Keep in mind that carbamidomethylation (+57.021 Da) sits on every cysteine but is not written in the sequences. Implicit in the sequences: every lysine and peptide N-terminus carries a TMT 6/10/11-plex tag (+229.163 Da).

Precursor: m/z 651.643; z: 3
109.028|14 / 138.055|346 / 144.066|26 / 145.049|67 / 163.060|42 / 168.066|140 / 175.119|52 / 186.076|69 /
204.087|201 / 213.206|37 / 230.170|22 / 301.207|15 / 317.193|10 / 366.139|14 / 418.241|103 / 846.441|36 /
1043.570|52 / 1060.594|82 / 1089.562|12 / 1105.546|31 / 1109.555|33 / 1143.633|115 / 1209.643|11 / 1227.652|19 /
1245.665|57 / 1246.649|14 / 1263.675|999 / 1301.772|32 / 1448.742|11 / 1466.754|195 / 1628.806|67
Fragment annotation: 1263.68 is Y1 | 138.06 is HexNAc fragment oxonium | 204.09 is HexNAc oxonium | 1466.75 is Y2 | 168.07 is HexNAc-2H2O oxonium | 418.24 is y4 | 1060.59 is Y0 | 186.08 is HexNAc-H2O oxonium | 1628.81 is Y3 | 175.12 is y1 | 144.07 is HexNAc fragment oxonium | 230.17 is tag ion | 301.21 is b1 | 366.14 is HexHexNAc oxonium | 317.19 is y3
Best hit: AIN(+892.32)DTAAR
Reliability: probable
Chemical formula: C75[13C]4H134N15[15N]O40
Monoisotopic mass: 1951.9048 Da
Intensity explained: 80%
Cleavages seen: 4 of 7
Protein: Desmocollin-2 (DSC2, Q02487)
Location: 627-634
Species: Homo sapiens
Precursor neutral mass: 1951.907 Da

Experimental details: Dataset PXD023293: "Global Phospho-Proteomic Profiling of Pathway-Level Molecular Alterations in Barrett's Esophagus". The sample was sourced from Homo sapiens. The digestion used trypsin. The spectra were recorded on Q Exactive HF-X. The peak lists were processed by MaxQuant, which moves fragments of known charge to their 1+ m/z.